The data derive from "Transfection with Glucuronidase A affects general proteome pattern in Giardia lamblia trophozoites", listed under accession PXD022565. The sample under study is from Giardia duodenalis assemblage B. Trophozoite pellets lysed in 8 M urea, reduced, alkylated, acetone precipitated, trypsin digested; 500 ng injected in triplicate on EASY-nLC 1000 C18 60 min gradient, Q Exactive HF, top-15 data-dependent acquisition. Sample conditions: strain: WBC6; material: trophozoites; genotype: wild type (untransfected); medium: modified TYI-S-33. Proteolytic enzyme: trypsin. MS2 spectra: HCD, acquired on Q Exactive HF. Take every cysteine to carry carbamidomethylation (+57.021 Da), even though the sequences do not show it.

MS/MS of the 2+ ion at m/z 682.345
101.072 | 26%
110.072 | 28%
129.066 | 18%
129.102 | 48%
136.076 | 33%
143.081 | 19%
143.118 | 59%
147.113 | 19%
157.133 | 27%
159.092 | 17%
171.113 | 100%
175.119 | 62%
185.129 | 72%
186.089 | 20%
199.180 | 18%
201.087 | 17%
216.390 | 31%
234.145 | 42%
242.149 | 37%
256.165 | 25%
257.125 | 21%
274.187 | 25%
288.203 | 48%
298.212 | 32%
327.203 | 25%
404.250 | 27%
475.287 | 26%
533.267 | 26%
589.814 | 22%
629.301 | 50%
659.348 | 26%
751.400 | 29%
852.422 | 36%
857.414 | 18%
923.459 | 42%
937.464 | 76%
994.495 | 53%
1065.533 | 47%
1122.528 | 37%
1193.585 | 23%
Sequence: VAAGQGEFEAGISK
Assignment confidence: very strong
Mods: none
Formula: C59H94N16O21
Calculated monoisotopic mass: 1362.6779 Da
Matched intensity: 40%
Source protein: Elongation factor 1-alpha (QR46_4633, A0A132NMZ1)
Taxon: Giardia duodenalis
Measured neutral mass: 1362.675 Da
Peptide ends: one end was not made by the enzyme
Fragment annotation: y(1) 147.113, y(2) 234.145, y(4) 404.250, y(5) 475.287, y(7) 751.400, y(9) 937.464, y(10)++ 533.267, y(12) 1193.585, b(2) 171.113, b(3) 242.149, y(1)-H2O 129.102, a(2) 143.118, internal-AGQ 257.125, Imm-Q 101.072